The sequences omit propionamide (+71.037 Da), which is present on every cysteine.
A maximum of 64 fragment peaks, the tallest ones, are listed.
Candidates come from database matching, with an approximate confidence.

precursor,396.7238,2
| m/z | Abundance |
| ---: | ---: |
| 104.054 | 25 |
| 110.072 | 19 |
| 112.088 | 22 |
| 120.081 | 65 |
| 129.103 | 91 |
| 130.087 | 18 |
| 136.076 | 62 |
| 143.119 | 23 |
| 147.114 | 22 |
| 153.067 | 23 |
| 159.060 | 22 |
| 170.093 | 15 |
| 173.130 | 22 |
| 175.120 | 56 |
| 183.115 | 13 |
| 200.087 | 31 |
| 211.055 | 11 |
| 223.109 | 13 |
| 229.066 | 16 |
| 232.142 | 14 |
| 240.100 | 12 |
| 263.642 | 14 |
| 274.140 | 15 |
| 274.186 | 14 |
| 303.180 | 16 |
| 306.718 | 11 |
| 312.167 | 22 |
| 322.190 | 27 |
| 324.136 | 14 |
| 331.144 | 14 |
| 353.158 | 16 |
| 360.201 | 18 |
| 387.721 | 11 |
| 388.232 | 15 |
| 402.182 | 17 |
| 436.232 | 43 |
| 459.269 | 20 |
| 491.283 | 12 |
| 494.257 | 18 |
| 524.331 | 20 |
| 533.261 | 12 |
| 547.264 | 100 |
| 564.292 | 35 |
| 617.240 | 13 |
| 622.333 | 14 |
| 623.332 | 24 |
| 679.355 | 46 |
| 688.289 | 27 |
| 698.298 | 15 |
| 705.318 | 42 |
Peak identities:
- 175.120: y(1) +R
- 232.142: y(2) +G
- 360.201: y(3) +Q
- 459.269: y(4) +V
- 622.333: y(5) +Y
- 679.355: y(6) +G
- 143.119: a(2)
- 387.721: prec-H2O^2
- 112.088: imm(R-NH3)
- 136.076: imm(Y)
ID: LGYVQGR - 0.99
Elemental formula: C35H57N11O10
Mass error: +5.1 ppm
Matched intensity: 23%
Backbone bonds with an ion: 6 of 6
From protein: Helicase conserved C-terminal domain-containing protein (SAMN02745219_00270, A0A1M6B0Z4)
Position in protein: 354-360

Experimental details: Sample from Desulfofundulus sp. TPOSR. Protease: trypsin. MS instrument: Orbitrap Exploris 480 | fragmentation: HCD.